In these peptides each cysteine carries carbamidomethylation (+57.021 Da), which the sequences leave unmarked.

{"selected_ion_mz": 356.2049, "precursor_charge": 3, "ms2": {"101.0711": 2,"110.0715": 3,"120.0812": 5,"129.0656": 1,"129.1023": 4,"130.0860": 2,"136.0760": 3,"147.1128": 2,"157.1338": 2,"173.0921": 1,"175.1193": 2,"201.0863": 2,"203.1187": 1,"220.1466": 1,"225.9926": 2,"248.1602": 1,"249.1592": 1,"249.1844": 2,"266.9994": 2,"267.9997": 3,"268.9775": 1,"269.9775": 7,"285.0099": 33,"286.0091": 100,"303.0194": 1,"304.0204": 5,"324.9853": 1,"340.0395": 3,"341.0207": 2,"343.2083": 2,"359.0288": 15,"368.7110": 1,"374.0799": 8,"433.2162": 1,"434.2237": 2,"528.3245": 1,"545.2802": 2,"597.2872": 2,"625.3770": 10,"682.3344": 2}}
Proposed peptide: LAEQPGKPAR
How sure: fairly confident
Formula: C46H79N15O14 | Precursor mass error: -0.2 ppm | Bonds covered: 4 of 9 | Neutral mass: 1065.593 Da | Residues whose order the peaks leave open: L1-Q4, G6-K7, P8-A9
Assigned peaks:
- 101.07: immonium Q
- 157.13: a2
- 175.12: y1
- 343.21: y3
- 368.71: y7-NH3++
- 528.32: y5
- 625.38: y6

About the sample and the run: The protease here was trypsin. The measurements were made on Orbitrap Fusion. Note that fragments of known charge are reported as if singly charged.